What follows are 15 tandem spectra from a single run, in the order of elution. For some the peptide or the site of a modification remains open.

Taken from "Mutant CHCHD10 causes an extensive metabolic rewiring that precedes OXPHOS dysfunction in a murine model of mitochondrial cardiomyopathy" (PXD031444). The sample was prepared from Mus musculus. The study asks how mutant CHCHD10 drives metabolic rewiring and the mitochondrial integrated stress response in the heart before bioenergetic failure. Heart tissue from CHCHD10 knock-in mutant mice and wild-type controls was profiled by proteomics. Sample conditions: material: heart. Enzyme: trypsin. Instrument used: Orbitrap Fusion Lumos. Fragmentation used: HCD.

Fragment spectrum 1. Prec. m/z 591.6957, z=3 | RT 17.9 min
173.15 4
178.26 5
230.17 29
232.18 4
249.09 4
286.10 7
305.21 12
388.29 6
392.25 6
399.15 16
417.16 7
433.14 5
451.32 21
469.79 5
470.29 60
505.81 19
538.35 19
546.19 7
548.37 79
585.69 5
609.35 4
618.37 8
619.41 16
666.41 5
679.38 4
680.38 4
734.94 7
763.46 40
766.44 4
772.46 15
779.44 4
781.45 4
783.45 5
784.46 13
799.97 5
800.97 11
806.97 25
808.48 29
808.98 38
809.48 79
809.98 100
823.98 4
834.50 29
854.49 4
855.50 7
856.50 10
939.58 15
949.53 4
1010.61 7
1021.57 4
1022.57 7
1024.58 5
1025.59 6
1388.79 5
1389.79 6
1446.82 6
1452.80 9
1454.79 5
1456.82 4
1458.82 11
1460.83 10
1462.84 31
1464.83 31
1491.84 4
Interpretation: [TMTpro]-SK[TMTpro]DAPQSK[TMTpro]
Confidence in the match: 99%
Next best: none
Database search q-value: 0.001
What each peak is:
451.32	y_1
538.35	y_2
666.41	y_3
763.46	y_4
834.50	y_5
949.53	y_6
392.25	b_1
939.58	b_3
470.29	b_3^2
1010.61	b_4
505.81	b_4^2
618.37	b_6^2
585.69	precursor-H2O^3
305.21	whole tag

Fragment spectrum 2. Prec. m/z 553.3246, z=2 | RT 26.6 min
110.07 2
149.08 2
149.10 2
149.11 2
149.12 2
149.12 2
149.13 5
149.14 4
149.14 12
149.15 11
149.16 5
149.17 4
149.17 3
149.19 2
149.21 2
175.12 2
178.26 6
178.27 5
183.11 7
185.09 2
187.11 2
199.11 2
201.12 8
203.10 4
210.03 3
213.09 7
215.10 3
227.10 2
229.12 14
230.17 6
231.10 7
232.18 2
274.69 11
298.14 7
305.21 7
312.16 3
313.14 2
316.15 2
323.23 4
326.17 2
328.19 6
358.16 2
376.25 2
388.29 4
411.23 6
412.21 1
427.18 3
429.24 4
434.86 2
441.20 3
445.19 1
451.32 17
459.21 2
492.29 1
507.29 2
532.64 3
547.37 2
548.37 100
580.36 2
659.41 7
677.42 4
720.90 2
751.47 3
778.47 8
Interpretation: LDVTEPK[TMTpro]
Confidence in the match: 98%
Next best: none
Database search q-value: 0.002
What each peak is:
451.32	y_1
548.37	y_2
677.42	y_3
778.47	y_4
229.12	b_2
328.19	b_3
429.24	b_4
659.41	y_3-H2O
411.23	b_4-H2O
201.12	a_2
187.11	internal DV-CO
199.11	internal EP-CO
203.10	internal TE-CO
213.09	internal TE-H2O
215.10	internal DV
227.10	internal EP
231.10	internal TE
298.14	internal DVT-H2O
316.15	internal DVT
445.19	internal DVTE
305.21	whole tag

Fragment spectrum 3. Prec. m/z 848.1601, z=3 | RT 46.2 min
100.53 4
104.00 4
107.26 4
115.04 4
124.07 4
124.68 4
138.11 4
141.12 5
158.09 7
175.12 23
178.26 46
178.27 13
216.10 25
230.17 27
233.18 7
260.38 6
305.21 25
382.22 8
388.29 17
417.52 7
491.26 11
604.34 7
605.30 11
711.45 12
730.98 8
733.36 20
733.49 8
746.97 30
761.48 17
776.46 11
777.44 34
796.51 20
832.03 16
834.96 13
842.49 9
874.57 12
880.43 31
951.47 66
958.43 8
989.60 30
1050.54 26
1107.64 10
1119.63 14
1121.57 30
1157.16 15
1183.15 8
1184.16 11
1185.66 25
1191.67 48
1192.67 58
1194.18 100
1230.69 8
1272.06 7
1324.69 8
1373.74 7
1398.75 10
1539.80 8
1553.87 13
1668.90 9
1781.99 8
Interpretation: SQLK[TMTpro]IDK[TMTpro]AVAFQNSQTR
Confidence in the match: 99%
Next best: none
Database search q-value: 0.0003
What each peak is:
175.12	y_1
491.26	y_4
605.30	y_5
733.36	y_6
880.43	y_7
951.47	y_8
1050.54	y_9
1121.57	y_10
1553.87	y_11
777.44	y_11^2
1668.90	y_12
834.96	y_12^2
1781.99	y_13
1107.64	y_14^2
776.46	y_15^3
216.10	b_2
761.48	b_4
874.57	b_5
989.60	b_6
711.45	b_7^2
746.97	b_8^2
796.51	b_9^2
832.03	b_10^2
158.09	y_1-NH3
733.49	a_4
842.49	precursor-NH3^3
305.21	whole tag

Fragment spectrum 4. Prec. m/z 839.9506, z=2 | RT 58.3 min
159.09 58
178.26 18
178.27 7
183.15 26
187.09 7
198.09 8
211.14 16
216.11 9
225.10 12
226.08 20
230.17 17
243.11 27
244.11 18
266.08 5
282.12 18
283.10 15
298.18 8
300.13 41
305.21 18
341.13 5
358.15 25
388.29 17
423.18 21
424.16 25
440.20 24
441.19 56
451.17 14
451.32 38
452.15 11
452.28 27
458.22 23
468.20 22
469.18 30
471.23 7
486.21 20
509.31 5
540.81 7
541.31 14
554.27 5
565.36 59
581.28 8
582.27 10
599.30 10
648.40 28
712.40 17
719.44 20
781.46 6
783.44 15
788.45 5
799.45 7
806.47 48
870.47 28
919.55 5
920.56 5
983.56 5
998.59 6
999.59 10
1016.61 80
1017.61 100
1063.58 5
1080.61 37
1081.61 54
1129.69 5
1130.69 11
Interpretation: QNGWLPISAM[Oxidation]NK[TMTpro]
Confidence in the match: 99%
Next best: none
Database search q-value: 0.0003
What each peak is:
451.32	y_1
565.36	y_2
712.40	y_3
783.44	y_4
870.47	y_5
983.56	y_6
1080.61	y_7
540.81	y_7^2
243.11	b_2
300.13	b_3
486.21	b_4
599.30	b_5
648.40	y_3-CH4SO
719.44	y_4-CH4SO
806.47	y_5-CH4SO
919.55	y_6-CH4SO
1016.61	y_7-CH4SO
1063.58	y_7-NH3
1129.69	y_8-CH4SO
225.10	b_2-H2O
226.08	b_2-NH3
282.12	b_3-H2O
283.10	b_3-NH3
468.20	b_4-H2O
469.18	b_4-NH3
581.28	b_5-H2O
582.27	b_5-NH3
458.22	a_4
298.18	internal PIS
358.15	internal NGW
471.23	internal NGWL
159.09	imm. W
305.21	whole tag
920.56	y_6-CH4SO+i
1017.61	y_7-CH4SO+i

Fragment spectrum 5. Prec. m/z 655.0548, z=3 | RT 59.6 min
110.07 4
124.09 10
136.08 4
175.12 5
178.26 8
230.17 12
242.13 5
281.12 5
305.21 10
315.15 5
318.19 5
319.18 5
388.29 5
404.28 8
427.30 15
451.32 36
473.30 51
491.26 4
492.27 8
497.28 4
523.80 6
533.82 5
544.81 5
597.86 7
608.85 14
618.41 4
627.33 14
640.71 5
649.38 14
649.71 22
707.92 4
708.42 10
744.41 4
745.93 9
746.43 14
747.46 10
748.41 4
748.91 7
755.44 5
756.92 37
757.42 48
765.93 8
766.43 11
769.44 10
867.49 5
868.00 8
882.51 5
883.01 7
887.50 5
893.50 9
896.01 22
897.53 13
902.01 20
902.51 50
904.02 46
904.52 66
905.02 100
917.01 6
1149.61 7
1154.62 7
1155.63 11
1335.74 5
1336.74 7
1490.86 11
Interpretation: [TMTpro]-VTLEYRPVIDK[TMTpro] and a sodium ion in place of a proton (+21.982 Da), position not fixed by the fragments
Confidence in the match: 35%
Next best: none
What each peak is:
451.32	y_1
597.86	y_7^2
404.28	b_1
618.41	b_3
769.44	b_4
544.81	b_6^2
756.92	b_10^2
748.41	b_10-NH3^2
649.38	precursor-NH3^3
136.08	imm. Y
305.21	whole tag
649.71	precursor-NH3^3+i
748.91	b_10-NH3^2+i
757.42	b_10^2+i

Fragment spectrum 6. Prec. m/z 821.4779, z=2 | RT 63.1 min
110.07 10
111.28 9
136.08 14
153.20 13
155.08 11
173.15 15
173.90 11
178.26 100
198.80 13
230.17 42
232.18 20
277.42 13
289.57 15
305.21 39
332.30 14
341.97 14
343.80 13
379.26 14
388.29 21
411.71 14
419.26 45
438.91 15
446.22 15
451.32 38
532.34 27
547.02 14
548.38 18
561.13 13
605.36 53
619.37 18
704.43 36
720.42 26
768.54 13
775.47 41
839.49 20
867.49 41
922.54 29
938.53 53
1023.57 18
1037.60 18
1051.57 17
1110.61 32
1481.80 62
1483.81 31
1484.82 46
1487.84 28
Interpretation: [TMTpro]-NLSTFAVD[Dehydrated]GK[TMTpro]
Confidence in the match: 85%
Next best: none
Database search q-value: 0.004
What each peak is:
451.32	y_1
605.36	y_3
704.43	y_4
775.47	y_5
922.54	y_6
1023.57	y_7
1110.61	y_8
419.26	b_1
532.34	b_2
619.37	b_3
720.42	b_4
867.49	b_5
938.53	b_6
1037.60	b_7
839.49	a_5
305.21	whole tag

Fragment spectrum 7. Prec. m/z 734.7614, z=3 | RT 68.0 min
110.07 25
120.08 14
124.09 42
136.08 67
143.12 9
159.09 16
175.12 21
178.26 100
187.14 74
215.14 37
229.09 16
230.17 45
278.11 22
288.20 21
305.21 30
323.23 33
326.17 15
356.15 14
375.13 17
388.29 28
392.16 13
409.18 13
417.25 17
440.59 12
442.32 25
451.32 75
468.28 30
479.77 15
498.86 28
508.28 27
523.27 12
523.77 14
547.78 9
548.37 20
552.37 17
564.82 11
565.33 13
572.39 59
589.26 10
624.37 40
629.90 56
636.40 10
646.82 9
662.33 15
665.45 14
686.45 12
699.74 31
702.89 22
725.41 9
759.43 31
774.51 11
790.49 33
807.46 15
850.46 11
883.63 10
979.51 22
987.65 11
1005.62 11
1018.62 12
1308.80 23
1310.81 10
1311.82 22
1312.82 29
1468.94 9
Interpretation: TLYNNQPIDFLK[TMTpro]K[TMTpro]
Confidence in the match: 90%
Next best: none
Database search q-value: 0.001
What each peak is:
451.32	y_1
883.63	y_2
442.32	y_2^2
498.86	y_3^2
572.39	y_4^2
629.90	y_5^2
686.45	y_6^2
1468.94	y_7
215.14	b_2
790.49	y_8-NH3^2
589.26	b_5-NH3
187.14	a_2
326.17	internal PID
392.16	internal YNN
1018.62	internal PIDFLK[TMTpro]
120.08	imm. F
136.08	imm. Y
305.21	whole tag

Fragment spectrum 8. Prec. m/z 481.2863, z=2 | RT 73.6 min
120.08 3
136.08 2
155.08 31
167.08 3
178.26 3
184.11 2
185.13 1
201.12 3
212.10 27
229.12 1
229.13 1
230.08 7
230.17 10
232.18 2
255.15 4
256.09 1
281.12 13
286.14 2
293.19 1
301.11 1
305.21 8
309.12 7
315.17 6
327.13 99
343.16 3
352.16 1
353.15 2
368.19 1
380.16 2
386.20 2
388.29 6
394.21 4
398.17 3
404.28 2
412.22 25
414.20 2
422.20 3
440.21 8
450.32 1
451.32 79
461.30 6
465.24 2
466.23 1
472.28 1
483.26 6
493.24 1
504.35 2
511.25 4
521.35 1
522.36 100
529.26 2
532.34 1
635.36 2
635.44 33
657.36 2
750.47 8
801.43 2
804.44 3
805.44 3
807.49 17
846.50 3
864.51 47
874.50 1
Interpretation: GDPGLAK[TMTpro]
Confidence in the match: 40%
Next best: GPDGLAK[TMTpro] - 20%
The order of two neighbouring residues is in doubt.
What each peak is under the best match:
451.32	y_1
522.36	y_2
635.44	y_3
327.13	b_4
440.21	b_5
511.25	b_6
504.35	y_2-H2O
309.12	b_4-H2O
422.20	b_5-H2O
493.24	b_6-H2O
412.22	a_5
483.26	a_6
472.28	precursor-H2O^2
155.08	internal PG
185.13	internal LA
305.21	whole tag

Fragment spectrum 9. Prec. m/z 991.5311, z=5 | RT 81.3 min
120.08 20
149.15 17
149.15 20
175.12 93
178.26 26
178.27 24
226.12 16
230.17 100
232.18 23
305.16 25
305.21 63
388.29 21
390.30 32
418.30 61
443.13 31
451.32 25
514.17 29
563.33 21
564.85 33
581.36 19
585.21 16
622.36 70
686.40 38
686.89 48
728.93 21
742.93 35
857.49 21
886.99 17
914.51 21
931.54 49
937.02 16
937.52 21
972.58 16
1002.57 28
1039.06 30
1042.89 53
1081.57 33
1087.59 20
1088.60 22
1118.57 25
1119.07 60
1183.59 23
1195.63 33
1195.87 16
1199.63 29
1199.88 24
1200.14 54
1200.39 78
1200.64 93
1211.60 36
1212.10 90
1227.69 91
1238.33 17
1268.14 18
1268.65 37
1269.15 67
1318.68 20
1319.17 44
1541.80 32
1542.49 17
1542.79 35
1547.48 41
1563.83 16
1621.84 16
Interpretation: [TMTpro]-LYK[TMTpro]DDQLLDDGK[TMTpro]TLGEC[Carbamidomethyl]GFTSQ[Deamidated]TARPQAPATVGLAFR
Confidence in the match: 65%
Next best: [TMTpro]-LYK[TMTpro]DDQLLDDGK[TMTpro]TLGEC[Carbamidomethyl]GFTSQTAR[Deamidated]PQAPATVGLAFR - 5%; [TMTpro]-LYK[TMTpro]DDQ[Deamidated]LLDDGK[TMTpro]TLGEC[Carbamidomethyl]GFTSQTARPQAPATVGLAFR - 5%; [TMTpro]-LYK[TMTpro]DDQLLDDGK[TMTpro]TLGEC[Carbamidomethyl]GFTSQTARPQAPATVGLAFR selected as M+1 - 5%
What each peak is under the best match:
175.12	y_1
563.33	y_5
931.54	y_9
1002.57	y_10
1227.69	y_12
937.02	y_18^2
1039.06	y_20^2
1119.07	y_21^2
1183.59	y_22^2
1212.10	y_23^2
1268.65	y_24^2
1319.17	y_25^2
1563.83	y_27^2
1042.89	y_27^3
418.30	b_1
581.36	b_2
564.85	b_4^2
622.36	b_5^2
686.40	b_6^2
742.93	b_7^2
914.51	b_10^2
305.16	y_2-NH3
390.30	a_1
226.12	internal PQ
120.08	imm. F
305.21	whole tag
686.89	b_6^2+i
937.52	y_18^2+i
1269.15	y_24^2+i

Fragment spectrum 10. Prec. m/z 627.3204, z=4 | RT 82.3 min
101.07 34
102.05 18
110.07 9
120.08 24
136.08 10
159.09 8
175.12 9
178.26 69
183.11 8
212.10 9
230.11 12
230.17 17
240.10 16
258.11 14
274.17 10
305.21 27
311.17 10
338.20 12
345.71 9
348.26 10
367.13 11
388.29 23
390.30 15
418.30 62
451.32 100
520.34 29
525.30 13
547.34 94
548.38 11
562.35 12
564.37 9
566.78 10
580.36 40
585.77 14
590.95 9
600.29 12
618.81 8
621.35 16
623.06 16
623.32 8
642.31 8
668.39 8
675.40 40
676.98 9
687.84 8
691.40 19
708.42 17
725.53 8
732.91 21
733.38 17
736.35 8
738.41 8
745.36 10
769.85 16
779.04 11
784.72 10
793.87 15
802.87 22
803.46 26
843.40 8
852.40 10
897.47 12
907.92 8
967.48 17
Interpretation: [TMTpro]-LEQQVDDLEGSLEQEK[TMTpro] plus a potassium ion in place of a proton (+37.956 Da), site not determined
Confidence in the match: 90%
Next best: none
What each peak is:
451.32	y_1
580.36	y_2
708.42	y_3
566.78	y_7^2
687.84	y_9^2
745.36	y_10^2
802.87	y_11^2
852.40	y_12^2
418.30	b_1
547.34	b_2
675.40	b_3
803.46	b_4
562.35	y_2-H2O
691.40	y_3-NH3
345.71	y_3-H2O^2
793.87	y_11-H2O^2
843.40	y_12-H2O^2
907.92	y_13-NH3^2
390.30	a_1
623.06	precursor-NH3^4
230.11	internal EQ-CO
240.10	internal EQ-H2O
258.11	internal EQ
101.07	imm. Q
102.05	imm. E
305.21	whole tag
623.32	precursor-NH3^4+i

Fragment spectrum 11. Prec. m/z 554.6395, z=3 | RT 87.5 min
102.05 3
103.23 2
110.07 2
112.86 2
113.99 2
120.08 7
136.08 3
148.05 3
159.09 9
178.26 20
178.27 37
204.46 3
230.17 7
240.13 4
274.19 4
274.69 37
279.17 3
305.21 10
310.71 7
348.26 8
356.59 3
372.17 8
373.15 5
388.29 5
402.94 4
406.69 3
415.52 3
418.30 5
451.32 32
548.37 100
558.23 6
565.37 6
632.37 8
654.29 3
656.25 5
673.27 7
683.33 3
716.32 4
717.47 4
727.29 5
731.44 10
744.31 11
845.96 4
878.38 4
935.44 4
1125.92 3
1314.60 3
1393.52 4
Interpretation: WDAWNALGSLPK[TMTpro]
Confidence in the match: 75%
Next best: none
What each peak is:
451.32	y_1
548.37	y_2
274.69	y_2^2
373.15	b_3
673.27	b_5
744.31	b_6
656.25	b_5-NH3
727.29	b_6-NH3
716.32	a_6
372.17	internal AWN
159.09	imm. W
305.21	whole tag

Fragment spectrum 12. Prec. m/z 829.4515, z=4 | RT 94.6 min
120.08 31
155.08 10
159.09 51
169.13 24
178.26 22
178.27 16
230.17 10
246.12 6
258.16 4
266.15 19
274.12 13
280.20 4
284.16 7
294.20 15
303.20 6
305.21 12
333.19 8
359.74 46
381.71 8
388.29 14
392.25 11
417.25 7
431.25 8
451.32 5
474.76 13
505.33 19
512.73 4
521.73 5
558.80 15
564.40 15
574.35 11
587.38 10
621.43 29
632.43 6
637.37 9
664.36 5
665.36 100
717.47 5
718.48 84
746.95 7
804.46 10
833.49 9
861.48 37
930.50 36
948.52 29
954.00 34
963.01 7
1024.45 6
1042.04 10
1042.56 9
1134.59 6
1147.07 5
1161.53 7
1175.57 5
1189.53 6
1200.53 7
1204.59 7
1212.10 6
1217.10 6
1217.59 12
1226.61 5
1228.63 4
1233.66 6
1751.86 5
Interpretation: [TMTpro]-SC[Carbamidomethyl]LPPAC[Carbamidomethyl]FTPTSTAAPDPVLPPLPAK[TMTpro] selected as M+1
Confidence in the match: 40%
Next best: none
What each peak is:
451.32	y_1
392.25	b_1
665.36	b_3
930.50	b_6
505.33	y_2-NH3
637.37	a_3
266.15	internal PPA
120.08	imm. F
305.21	whole tag

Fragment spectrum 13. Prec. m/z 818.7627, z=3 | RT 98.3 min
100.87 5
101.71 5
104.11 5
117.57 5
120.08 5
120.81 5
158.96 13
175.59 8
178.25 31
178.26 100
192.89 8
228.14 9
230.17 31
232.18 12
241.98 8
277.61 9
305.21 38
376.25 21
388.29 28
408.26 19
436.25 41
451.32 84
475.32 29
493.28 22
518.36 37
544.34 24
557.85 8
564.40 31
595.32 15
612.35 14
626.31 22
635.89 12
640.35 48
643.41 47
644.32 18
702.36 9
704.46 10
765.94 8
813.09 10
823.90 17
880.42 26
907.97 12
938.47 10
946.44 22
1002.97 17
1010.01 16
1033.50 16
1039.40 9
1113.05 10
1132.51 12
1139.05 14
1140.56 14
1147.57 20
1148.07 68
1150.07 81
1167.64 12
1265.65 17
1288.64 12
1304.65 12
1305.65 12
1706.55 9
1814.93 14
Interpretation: [TMTpro]-MGFPSNIVDSAAENMIK[TMTpro] with a sodium ion in place of a proton (+21.982 Da); the site is not settled
Confidence in the match: 90%
Next best: none
What each peak is:
451.32	y_1
564.40	y_2
595.32	y_8^2
1304.65	y_9
702.36	y_10^2
1814.93	y_14
907.97	y_14^2
1010.01	y_16^2
436.25	b_1
493.28	b_2
640.35	b_3
938.47	b_6
1265.65	b_9
644.32	y_9-NH3^2
408.26	a_1
612.35	a_3
813.09	precursor-NH3^3
626.31	internal PSNIVD
120.08	imm. F
305.21	whole tag
1305.65	y_9+i

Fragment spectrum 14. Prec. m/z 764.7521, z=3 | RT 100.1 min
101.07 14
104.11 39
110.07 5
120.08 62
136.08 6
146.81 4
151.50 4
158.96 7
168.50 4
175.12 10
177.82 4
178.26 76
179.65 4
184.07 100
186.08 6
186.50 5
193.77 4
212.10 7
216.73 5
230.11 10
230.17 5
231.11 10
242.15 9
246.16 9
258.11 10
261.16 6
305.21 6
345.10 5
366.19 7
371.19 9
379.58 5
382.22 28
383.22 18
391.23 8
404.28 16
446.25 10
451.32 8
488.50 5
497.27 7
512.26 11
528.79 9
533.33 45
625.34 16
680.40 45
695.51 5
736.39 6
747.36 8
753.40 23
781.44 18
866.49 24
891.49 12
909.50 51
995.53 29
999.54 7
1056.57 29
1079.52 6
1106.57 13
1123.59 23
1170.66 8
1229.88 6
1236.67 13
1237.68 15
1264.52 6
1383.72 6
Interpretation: [TMTpro]-VEFTQFLQELQLEHAR
Confidence in the match: 99%
Next best: none
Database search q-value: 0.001
What each peak is:
175.12	y_1
246.16	y_2
383.22	y_3
512.26	y_4
625.34	y_5
753.40	y_6
866.49	y_7
995.53	y_8
1123.59	y_9
1236.67	y_10
404.28	b_1
533.33	b_2
680.40	b_3
781.44	b_4
909.50	b_5
1056.57	b_6
366.19	y_3-NH3
1106.57	y_9-NH3
891.49	b_5-H2O
212.10	internal TQ-H2O
230.11	internal TQ
242.15	internal LQ
258.11	internal QE
261.16	internal FL
371.19	internal LQE
101.07	imm. Q
110.07	imm. H
120.08	imm. F
305.21	whole tag
1237.68	y_10+i

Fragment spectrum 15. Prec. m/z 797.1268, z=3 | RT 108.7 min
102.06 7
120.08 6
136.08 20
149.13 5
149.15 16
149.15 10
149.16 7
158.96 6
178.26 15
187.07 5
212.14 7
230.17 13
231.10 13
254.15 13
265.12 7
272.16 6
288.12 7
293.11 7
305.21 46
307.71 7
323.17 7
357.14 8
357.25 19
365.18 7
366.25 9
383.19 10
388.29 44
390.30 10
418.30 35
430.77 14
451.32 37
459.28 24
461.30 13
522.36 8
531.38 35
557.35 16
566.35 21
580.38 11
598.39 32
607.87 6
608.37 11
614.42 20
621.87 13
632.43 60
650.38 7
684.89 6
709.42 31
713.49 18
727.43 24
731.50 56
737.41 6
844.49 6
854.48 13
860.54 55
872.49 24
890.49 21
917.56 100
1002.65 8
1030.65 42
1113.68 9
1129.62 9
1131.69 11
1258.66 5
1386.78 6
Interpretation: [TMTpro]-ILTVEGLTE[Dehydrated]GSLYEFK[TMTpro]
Confidence in the match: 70%
Next best: [TMTpro]-ILTVEGLT[Dehydrated]EGSLYEFK[TMTpro] - 10%; [TMTpro]-ILTVEGLTEGS[Dehydrated]LYEFK[TMTpro] - 5%
Localization is not certain.
What each peak is under the best match:
451.32	y_1
598.39	y_2
727.43	y_3
890.49	y_4
1258.66	y_8
418.30	b_1
531.38	b_2
632.43	b_3
731.50	b_4
860.54	b_5
917.56	b_6
1030.65	b_7
1131.69	b_8
1386.78	b_11
580.38	y_2-H2O
709.42	y_3-H2O
872.49	y_4-H2O
1129.62	y_7-H2O
614.42	b_3-H2O
713.49	b_4-H2O
1113.68	b_8-H2O
390.30	a_1
1002.65	a_7
187.07	internal EG
254.15	internal GLT-H2O
265.12	internal YE-CO
272.16	internal GLT
293.11	internal YE
357.14	internal TE[Dehydrated]GS
383.19	internal GLTE[Dehydrated]
102.06	imm. E
120.08	imm. F
136.08	imm. Y
305.21	whole tag